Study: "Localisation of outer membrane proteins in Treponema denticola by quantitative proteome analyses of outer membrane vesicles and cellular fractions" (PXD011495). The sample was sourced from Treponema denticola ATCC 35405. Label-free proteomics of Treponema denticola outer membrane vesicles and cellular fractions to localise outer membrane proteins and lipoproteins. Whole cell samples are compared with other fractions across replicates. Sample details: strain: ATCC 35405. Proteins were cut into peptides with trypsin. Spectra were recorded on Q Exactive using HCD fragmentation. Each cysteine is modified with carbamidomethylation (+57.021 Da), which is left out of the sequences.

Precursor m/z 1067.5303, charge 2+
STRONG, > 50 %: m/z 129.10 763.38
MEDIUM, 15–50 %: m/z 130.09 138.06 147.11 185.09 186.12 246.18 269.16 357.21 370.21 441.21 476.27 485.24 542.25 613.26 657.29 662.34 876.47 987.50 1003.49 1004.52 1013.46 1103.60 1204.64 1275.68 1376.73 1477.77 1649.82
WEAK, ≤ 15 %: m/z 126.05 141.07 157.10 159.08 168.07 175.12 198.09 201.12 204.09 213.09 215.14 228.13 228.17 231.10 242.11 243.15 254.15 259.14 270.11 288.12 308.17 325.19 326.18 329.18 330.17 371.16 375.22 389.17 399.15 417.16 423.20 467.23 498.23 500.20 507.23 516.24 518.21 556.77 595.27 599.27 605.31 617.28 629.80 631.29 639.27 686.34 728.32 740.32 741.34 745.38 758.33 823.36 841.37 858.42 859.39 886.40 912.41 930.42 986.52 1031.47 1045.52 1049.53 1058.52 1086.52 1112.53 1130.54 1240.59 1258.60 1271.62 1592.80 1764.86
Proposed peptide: (+26.02)-TGGKDGDTTATVQITGETEVK, 85%; another sequence or form, 15%
PTMs: an acetaldehyde adduct on the N-terminus; Monoisotopic mass: 2133.0437 Da; Share of listed intensity explained: 80%; Bond coverage: 19 of 20; Order not shown by the fragments: T1-G2
Annotated peaks: 129.10 -> y(1)-18 | 130.09 -> y(1)-17 | 141.07 -> int(TG-18) | 147.11 -> y(1) | 157.10 -> a(2) | 159.08 -> int(TG) | 185.09 -> b(2) | 186.12 -> int(GK) | 201.12 -> int(TV) | 213.09 -> int(ET-18) | 215.14 -> int(IT) | 228.13 -> int(VQ) | 228.17 -> y(2)-18 | 231.10 -> int(ET) | 242.11 -> b(3) | 243.15 -> int(GGK) | 246.18 -> y(2) | 270.11 -> int(TGE-18) | 288.12 -> int(TGE) | 329.18 -> int(TVQ) | 330.17 -> int(TEV) | 357.21 -> y(3)-18 | 370.21 -> b(4) | 375.22 -> y(3) | 389.17 -> int(DTTA) | 417.16 -> int(GETE) | 467.23 -> b(5)-18 | 476.27 -> y(4) | 485.24 -> b(5) | 507.23 -> b(11)-18^2 | 516.24 -> b(11)^2 | 542.25 -> b(6) | 556.77 -> b(12)-18^2 | 605.31 -> y(5) | 629.80 -> b(13)^2 | 639.27 -> b(7)-18 | 657.29 -> b(7) | 662.34 -> y(6) | 686.34 -> b(14)^2 | 740.32 -> b(8)-18 | 745.38 -> y(7)-18 | 758.33 -> b(8) | 763.38 -> y(7) | 841.37 -> b(9)-18 | 859.39 -> b(9) | 876.47 -> y(8) | 912.41 -> b(10)-18 | 930.42 -> b(10) | 986.52 -> y(9)-18 | 987.50 -> y(9)-17 | 1004.52 -> y(9) | 1013.46 -> b(11)-18 | 1031.47 -> b(11) | 1058.52 -> p-18^2 | 1103.60 -> y(10) | 1112.53 -> b(12)-18 | 1130.54 -> b(12) | 1204.64 -> y(11) | 1240.59 -> b(13)-18 | 1258.60 -> b(13) | 1275.68 -> y(12) | 1376.73 -> y(13) | 1477.77 -> y(14) | 1592.80 -> y(15) | 1649.82 -> y(16) | 1764.86 -> y(17)